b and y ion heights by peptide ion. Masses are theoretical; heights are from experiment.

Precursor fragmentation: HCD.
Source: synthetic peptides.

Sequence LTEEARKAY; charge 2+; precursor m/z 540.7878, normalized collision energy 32
[182.081]=14 y_1+; [215.139]=24 b_2+
[253.118]=9 y_2+; [344.182]=3 b_3+
[369.201]=4 y_6++; [414.732]=3 b_7++
[433.722]=20 y_7++; [450.251]=21 b_8++
[484.246]=64 y_8++; [537.314]=4 y_4+
[608.352]=32 y_5+; [737.394]=44 y_6+
[828.457]=8 b_7+; [866.437]=100 y_7+
[899.495]=5 b_8+; [967.484]=57 y_8+

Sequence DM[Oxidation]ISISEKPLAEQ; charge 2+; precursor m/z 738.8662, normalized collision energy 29
[147.076]=26 y_1+; [263.070]=100 b_2+
[276.119]=5 y_2+; [347.156]=4 y_3+
[376.154]=27 b_3+; [463.186]=16 b_4+
[557.293]=29 y_5+; [576.270]=2 b_5+
[663.302]=2 b_6+; [685.388]=9 y_6+
[814.430]=6 y_7+; [901.463]=31 y_8+
[1014.547]=12 y_9+; [1101.579]=24 y_10+
[1130.576]=2 b_10+; [1201.613]=2 b_11+
[1214.663]=7 y_11+

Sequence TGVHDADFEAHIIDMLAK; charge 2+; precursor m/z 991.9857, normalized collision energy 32
[147.113]=7 y_1+; [218.150]=17 y_2+
[258.145]=2 b_3+; [331.234]=9 y_3+
[395.204]=18 b_4+; [462.274]=16 y_4+
[510.231]=20 b_5+; [577.301]=13 y_5+
[581.268]=9 b_6+; [590.755]=37 b_11++
[647.297]=19 b_12++; [690.385]=14 y_6+
[696.295]=14 b_7+; [703.839]=14 b_13++
[761.352]=100 b_14++; [794.887]=3 y_14++
[803.470]=7 y_7+; [826.872]=23 b_15++
[843.363]=8 b_8+; [863.417]=33 y_15++
[883.414]=11 b_16++; [912.951]=5 y_16++
[918.933]=8 b_17++; [940.528]=10 y_8+
[941.462]=7 y_17++; [972.406]=9 b_9+
[1011.566]=10 y_9+; [1043.443]=17 b_10+
[1140.608]=6 y_10+; [1180.502]=14 b_11+
[1287.677]=13 y_11+; [1293.586]=8 b_12+
[1402.703]=10 y_12+; [1406.670]=5 b_13+
[1473.741]=13 y_13+; [1521.697]=10 b_14+
[1588.768]=19 y_14+; [1652.737]=3 b_15+
[1725.827]=3 y_15+

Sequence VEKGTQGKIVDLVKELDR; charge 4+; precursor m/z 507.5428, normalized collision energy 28
[175.119]=14 y_1+; [229.118]=19 b_2+
[258.145]=1 b_5++; [290.146]=2 y_2+
[322.174]=3 b_6++; [330.687]=13 y_5++
[380.222]=4 y_6++; [403.230]=7 y_3+
[414.732]=2 b_8++; [436.764]=19 y_7++
[462.277]=3 y_12+++; [471.274]=3 b_9++
[494.277]=4 y_8++; [520.809]=3 b_10++
[532.273]=21 y_4+; [538.646]=1 y_14+++
[542.314]=3 b_15+++; [543.811]=6 y_9++
[557.653]=27 y_15+++; [578.322]=16 b_11++
[600.353]=100 y_10++; [618.351]=6 b_17+++
[634.864]=14 b_12++; [643.365]=35 y_17+++
[660.367]=15 y_5+; [664.401]=1 y_11++
[684.398]=5 b_13++; [692.912]=4 y_12++
[700.362]=1 b_7+; [759.436]=2 y_6+
[812.967]=1 b_15++; [835.975]=3 y_15++
[1040.610]=1 b_10+

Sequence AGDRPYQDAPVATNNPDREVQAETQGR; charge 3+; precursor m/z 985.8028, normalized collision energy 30
[175.119]=5 y_1+; [232.140]=2 y_2+
[400.194]=20 b_4+; [461.247]=18 y_4+
[487.720]=1 b_9++; [536.246]=2 b_10++
[585.781]=3 b_11++; [587.302]=56 y_10++
[621.299]=3 b_12++; [660.310]=2 b_6+
[661.326]=3 y_6+; [671.823]=2 b_13++
[693.342]=6 y_12++; [750.363]=3 y_13++
[789.385]=7 y_7+; [807.385]=3 y_14++
[857.909]=2 y_15++; [888.453]=6 y_8+
[903.396]=69 b_8+; [969.956]=3 b_18++
[974.433]=19 b_9+; [991.488]=11 y_18++
[1017.496]=6 y_9+; [1027.006]=100 y_19++
[1034.478]=3 b_19++; [1084.012]=5 b_20++
[1084.520]=14 y_20++; [1148.041]=5 b_21++
[1148.549]=8 y_21++; [1170.554]=3 b_11+
[1183.560]=5 b_22++; [1230.081]=2 y_22++
[1248.081]=16 b_23++; [1278.607]=28 y_23++
[1391.145]=5 b_26++; [1782.804]=6 b_17+

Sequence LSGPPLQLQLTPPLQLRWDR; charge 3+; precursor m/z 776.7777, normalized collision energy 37
[175.119]=96 y_1+; [201.123]=7 b_2+
[258.145]=3 b_3+; [290.146]=4 y_2+
[452.250]=6 b_5+; [476.225]=10 y_3+
[542.307]=8 y_8++; [565.334]=4 b_6+
[590.833]=89 y_9++; [641.357]=44 y_10++
[693.393]=8 b_7+; [697.899]=38 y_11++
[745.410]=2 y_5+; [761.928]=62 y_12++
[806.477]=2 b_8+; [818.470]=86 y_13++
[882.499]=46 y_14++; [934.536]=3 b_9+
[939.041]=27 y_15++; [986.553]=1 y_7+
[987.568]=100 y_16++; [1036.094]=7 y_17++
[1064.605]=15 y_18++; [1083.606]=5 y_8+
[1108.121]=19 y_19++; [1180.659]=22 y_9+
[1281.706]=6 y_10+; [1394.790]=3 y_11+
[1522.849]=2 y_12+

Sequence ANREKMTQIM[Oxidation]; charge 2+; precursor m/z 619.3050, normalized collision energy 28
[166.053]=52 y_1+; [186.087]=1 b_2+
[279.137]=46 y_2+; [342.188]=7 b_3+
[407.196]=7 y_3+; [416.211]=2 b_7++
[471.231]=8 b_4+; [480.240]=22 b_8++
[508.244]=11 y_4+; [526.765]=2 y_8++
[536.782]=100 b_9++; [583.786]=3 y_9++
[599.326]=16 b_5+; [639.284]=6 y_5+
[730.366]=22 b_6+; [767.379]=4 y_6+
[831.414]=13 b_7+; [896.422]=21 y_7+
[959.473]=37 b_8+; [1072.557]=19 b_9+

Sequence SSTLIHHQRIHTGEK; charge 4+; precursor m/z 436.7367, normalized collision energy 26
[147.113]=7 y_1+; [175.071]=16 b_2+
[333.177]=2 y_3+; [369.200]=7 y_9+++
[414.887]=13 y_10+++; [420.738]=3 y_7++
[434.225]=3 y_4+; [452.581]=26 y_11+++
[484.767]=7 y_8++; [490.276]=36 y_12+++
[523.958]=100 y_13+++; [552.969]=51 y_14+++
[553.297]=70 y_9++; [571.283]=2 y_5+
[621.826]=39 y_10++; [678.368]=33 y_11++
[734.910]=9 y_12++